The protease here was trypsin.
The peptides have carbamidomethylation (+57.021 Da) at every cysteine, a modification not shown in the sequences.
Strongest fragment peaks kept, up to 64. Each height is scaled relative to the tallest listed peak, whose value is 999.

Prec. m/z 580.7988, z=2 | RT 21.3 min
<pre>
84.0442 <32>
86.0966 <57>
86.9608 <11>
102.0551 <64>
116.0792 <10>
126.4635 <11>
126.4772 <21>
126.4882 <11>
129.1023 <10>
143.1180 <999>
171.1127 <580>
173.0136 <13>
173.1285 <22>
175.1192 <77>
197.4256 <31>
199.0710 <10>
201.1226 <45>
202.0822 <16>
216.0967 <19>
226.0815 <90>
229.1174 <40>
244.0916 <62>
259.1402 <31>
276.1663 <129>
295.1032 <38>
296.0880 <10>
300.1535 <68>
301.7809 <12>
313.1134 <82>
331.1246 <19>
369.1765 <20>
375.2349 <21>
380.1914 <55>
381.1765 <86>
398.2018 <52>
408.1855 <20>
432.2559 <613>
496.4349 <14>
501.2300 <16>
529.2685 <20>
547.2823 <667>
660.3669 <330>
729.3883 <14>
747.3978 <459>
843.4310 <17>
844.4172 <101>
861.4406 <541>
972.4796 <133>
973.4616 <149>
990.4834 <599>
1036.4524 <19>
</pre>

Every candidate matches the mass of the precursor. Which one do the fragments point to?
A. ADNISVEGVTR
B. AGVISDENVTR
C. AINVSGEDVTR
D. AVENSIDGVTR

D; AVENSIDGVTR.

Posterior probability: 99%
Fragment matches: y1 (175.12) | y2 (276.17) | y3 (375.23) | y4 (432.26) | y5 (547.28) | y6 (660.37) | y7 (747.40) | y8 (861.44) | y9 (990.48) | b2 (171.11) | b3 (300.15) | b5 (501.23) | y2-17 (259.14) | y5-18 (529.27) | y7-18 (729.39) | y8-18 (843.43) | y8-17 (844.42) | y9-18 (972.48) | y9-17 (973.46) | a2 (143.12) | internal-SI-28 (173.13) | internal-SI (201.12) | internal-NS (202.08) | internal-EN-28 (216.10) | internal-EN-18 (226.08) | internal-VE (229.12) | internal-EN (244.09) | internal-ENS-18 (313.11) | internal-ENS (331.12) | E-18 immonium (84.04) | L/I immonium (86.10) | E immonium (102.06)